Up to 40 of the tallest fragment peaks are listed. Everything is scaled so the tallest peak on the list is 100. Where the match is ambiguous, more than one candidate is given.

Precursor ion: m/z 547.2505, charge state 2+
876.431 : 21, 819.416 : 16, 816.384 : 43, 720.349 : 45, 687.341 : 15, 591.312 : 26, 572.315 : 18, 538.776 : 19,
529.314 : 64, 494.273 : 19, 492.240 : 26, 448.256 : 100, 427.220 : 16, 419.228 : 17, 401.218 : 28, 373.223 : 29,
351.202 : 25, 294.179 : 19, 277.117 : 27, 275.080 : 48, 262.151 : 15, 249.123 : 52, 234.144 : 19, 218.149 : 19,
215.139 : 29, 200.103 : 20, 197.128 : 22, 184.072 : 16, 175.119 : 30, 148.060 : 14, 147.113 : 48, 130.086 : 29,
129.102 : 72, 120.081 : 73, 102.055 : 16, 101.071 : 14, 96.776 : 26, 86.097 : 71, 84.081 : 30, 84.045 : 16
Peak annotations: 175.12: y1; 262.15: y2; 492.24: y4; 591.31: y5; 720.35: y6; 819.42: y7; 876.43: y8; 275.08: b2; 84.05: immonium E-H2O; 102.06: immonium E
Matches: {"(cam)-C(cam)GVEVTESR": "strong"}
Molecular formula: C42H72N14O18S
Calculated mass: 1092.4870 Da
Mass error: -0.5 ppm
Bonds covered: 7 of 8
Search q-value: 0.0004
Observed mass: 1092.486 Da

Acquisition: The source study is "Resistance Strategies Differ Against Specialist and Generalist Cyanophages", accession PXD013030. Recorded for this sample: organism: Synechococcus; treatment: cyanophage infection. The proteins underwent trypsin digestion. How were the spectra acquired? On Q Exactive, using HCD.